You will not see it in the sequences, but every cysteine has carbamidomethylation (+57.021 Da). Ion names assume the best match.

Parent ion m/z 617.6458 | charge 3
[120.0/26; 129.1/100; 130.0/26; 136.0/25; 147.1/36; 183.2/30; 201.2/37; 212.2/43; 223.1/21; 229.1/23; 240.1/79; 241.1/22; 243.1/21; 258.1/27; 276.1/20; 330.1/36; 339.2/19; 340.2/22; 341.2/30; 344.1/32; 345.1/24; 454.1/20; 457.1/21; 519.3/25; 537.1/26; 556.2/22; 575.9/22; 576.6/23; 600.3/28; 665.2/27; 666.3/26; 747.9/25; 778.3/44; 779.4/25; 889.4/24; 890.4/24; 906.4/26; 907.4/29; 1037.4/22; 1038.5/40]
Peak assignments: {"147.1": "y1+ +K", "666.3": "y5+", "907.4": "y7+ +QI", "1038.5": "y8+ +M", "576.6": "y9++ +L", "747.9": "y12++ +DDL", "258.1": "b2+ +EQ", "129.1": "y1-H2O+", "519.3": "y4-H2O+", "890.4": "y7-NH3+", "240.1": "b2-H2O+", "339.2": "b3-H2O+", "454.1": "b4-H2O+ or y7++", "537.1": "b9++ or y4+", "120.0": "Imm-F"}
Putative peptide: EQVDDLLMQIEN(+0.98)FKK
Certainty: probable
Modified residues: deamidation on N12; Elemental formula: C81H131N19O28S; Calculated monoisotopic mass: 1849.9132 Da; Measured neutral mass: 1849.916 Da

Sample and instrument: Sampled organism(s): Plasmodium berghei anka. Sample details: strain: ANKA. Expect fragment mass errors of up to 0.5 m/z.